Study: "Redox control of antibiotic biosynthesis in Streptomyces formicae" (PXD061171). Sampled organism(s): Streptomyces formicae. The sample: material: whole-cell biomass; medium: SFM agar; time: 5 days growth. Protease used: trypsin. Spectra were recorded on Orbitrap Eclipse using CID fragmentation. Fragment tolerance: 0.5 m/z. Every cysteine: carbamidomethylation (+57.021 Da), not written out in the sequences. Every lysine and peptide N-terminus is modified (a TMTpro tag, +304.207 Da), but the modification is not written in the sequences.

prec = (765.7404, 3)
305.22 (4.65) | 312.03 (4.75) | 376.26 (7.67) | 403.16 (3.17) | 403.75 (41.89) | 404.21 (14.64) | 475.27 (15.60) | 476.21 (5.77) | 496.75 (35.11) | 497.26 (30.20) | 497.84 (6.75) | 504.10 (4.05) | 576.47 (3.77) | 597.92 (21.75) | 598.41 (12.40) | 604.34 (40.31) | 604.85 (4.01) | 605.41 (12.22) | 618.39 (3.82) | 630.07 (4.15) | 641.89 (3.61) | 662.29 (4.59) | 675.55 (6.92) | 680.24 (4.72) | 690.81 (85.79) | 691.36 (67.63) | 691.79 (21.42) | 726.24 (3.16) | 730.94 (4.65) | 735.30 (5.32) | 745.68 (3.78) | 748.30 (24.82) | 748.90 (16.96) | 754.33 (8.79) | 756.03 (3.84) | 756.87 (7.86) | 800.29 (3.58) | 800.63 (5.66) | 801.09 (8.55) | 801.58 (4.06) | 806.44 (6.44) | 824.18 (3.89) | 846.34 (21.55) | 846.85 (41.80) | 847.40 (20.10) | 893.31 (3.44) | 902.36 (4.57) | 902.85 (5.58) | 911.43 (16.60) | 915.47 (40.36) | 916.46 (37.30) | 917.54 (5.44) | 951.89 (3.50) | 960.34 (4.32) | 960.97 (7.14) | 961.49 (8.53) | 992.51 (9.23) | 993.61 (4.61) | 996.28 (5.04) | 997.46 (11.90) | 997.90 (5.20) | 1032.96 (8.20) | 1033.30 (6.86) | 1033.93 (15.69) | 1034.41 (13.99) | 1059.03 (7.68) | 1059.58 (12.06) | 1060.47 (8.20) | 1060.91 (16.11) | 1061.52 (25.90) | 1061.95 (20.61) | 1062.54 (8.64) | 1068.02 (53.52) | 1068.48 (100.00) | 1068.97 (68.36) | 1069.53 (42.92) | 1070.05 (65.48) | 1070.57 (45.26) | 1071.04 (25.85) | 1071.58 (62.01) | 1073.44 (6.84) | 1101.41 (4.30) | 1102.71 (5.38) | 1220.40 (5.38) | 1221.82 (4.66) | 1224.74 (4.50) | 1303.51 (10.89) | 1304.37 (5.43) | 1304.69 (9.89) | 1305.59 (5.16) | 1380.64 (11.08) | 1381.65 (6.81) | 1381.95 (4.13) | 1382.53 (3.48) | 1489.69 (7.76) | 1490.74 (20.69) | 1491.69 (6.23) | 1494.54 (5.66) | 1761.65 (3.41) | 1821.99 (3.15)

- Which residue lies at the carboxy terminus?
  Arginine (R)

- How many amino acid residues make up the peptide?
  Residue count: 16.

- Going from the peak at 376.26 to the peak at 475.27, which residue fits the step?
  Measured gap 99.01 versus residue mass 99.07: a match to valine (V).

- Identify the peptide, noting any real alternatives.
  1. AVEPVDGESDADKAQR: 99%

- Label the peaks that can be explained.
  690.81 y10(2+), 403.75 y4(2+), 846.85 y13(2+), 915.47 b6, 604.34 b3, 496.75 y6(2+), 1061.52 b15(2+), 748.30 y11(2+), 597.92 y8(2+), 911.43 y14(2+), 475.27 b2, 997.46 b14(2+), 1380.64 y10, 1303.51 b10, 992.51 y6, 961.49 b13(2+), 1489.69 b12, 376.26 b1, 1381.65 y10 iso1, 806.44 y4, 476.21 b2 iso1, 800.63 b5, 1304.37 b10 iso1, 993.61 y6 iso1, 662.29 y9(2+), 1101.41 b8, 576.47 a3

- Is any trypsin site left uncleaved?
  Cleavage was missed after K13, for a total of 1.